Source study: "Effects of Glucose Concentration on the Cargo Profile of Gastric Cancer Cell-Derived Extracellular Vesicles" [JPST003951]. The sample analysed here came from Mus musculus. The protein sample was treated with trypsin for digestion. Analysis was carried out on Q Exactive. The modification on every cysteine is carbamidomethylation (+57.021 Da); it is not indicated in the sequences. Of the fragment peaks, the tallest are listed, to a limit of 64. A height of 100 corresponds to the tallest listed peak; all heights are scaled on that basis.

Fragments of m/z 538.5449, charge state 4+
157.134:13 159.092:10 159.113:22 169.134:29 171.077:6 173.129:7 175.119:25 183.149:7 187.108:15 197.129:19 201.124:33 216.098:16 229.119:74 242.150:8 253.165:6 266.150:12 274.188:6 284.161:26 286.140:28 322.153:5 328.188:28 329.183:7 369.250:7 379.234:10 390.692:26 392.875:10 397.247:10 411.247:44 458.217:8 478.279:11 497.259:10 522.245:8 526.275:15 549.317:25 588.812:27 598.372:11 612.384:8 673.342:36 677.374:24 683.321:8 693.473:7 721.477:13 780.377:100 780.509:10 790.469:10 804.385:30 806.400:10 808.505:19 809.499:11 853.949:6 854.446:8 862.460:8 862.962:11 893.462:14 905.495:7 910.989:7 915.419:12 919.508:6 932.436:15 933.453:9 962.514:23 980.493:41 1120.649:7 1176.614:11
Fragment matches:
175.119  y1 +R
274.188  y2 +V
411.247  y3 +H
526.275  y4 +D
673.342  y5 +F
804.385  y6 +M
932.436  y7 +Q
862.460  y14(2+)
187.108  b2 +VS
915.419  y7-NH3
522.245  y8-NH3(2+)
853.949  y14-NH3(2+)
159.113  a2
216.098  int SGA
242.150  int GAL
329.183  int SGAL
854.446  y14-NH3(2+) iso1
862.962  y14(2+) iso1
Assignment: VSGALIRPLPSQQMFDHVR
P(correct): 99%
Monoisotopic mass: 2150.1419 Da; Precursor mass error: +4.0 ppm; Cleavages seen: 9 of 18; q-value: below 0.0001; Organism: Mus musculus; Order not shown by the fragments: V1-S2, G3-L5, I6-Q12